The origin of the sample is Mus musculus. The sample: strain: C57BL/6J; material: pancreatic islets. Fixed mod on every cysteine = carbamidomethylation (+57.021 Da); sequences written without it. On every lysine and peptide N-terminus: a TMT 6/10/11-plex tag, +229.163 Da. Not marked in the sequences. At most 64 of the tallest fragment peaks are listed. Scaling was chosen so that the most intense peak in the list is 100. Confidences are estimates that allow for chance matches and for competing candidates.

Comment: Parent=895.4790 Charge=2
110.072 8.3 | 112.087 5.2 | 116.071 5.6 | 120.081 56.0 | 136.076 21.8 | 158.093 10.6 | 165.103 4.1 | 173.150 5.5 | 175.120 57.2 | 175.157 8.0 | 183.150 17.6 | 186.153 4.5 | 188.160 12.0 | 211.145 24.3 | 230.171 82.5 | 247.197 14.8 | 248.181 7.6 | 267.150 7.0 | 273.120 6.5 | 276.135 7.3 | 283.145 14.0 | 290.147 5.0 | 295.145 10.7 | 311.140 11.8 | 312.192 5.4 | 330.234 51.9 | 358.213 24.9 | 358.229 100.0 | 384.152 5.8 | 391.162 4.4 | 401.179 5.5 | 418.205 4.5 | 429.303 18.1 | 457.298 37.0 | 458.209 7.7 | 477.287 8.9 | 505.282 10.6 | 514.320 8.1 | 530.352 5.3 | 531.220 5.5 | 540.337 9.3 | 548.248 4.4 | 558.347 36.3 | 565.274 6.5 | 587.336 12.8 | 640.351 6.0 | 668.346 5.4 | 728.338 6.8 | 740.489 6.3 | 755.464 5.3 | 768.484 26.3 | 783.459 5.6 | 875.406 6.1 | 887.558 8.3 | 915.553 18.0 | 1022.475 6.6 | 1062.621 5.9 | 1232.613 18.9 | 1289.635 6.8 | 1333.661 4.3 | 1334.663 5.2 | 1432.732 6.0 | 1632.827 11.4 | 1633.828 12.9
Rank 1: QVTPLFFYFQN(deam)R
Certainty: confident, 99%
Other possibilities: -
Modified residues: deamidation on N11
Theoretical neutral mass: 1788.9402 Da
Error: +1.8 ppm
Matched intensity: 83%
Source protein: Aminopeptidase N (Anpep, P97449)
Precursor neutral mass: 1788.943 Da
Interpreted peaks:
358.229,b1
230.171,intact tag
175.120,y1
120.081,imm(F)
330.234,a1
457.298,b2
558.347,b3
768.484,b5
358.213,internal PLF
211.145,internal PL
136.076,imm(Y)
1232.613,y9
429.303,a2
915.553,b6
183.150,internal PL-CO
283.145,internal FY-CO
311.140,internal FY
295.145,internal FF
505.282,internal PLFF
158.093,y1-NH3
540.337,b3-H2O
887.558,a6
458.209,internal FFY
276.135,internal FQ
267.150,internal FF-CO
728.338,y5
1022.475,y7
565.274,y4
273.120,y2-NH3
740.489,a5
875.406,y6
1432.732,y11
1062.621,b7
401.179,y3-NH3
668.346,internal PLFFY
312.192,internal TPL
530.352,a3
112.087,imm(R-NH3)
1334.663,y10 isotope
290.147,y2
418.205,y3
548.248,y4-NH3
391.162,internal FQN(deam)
1333.661,y10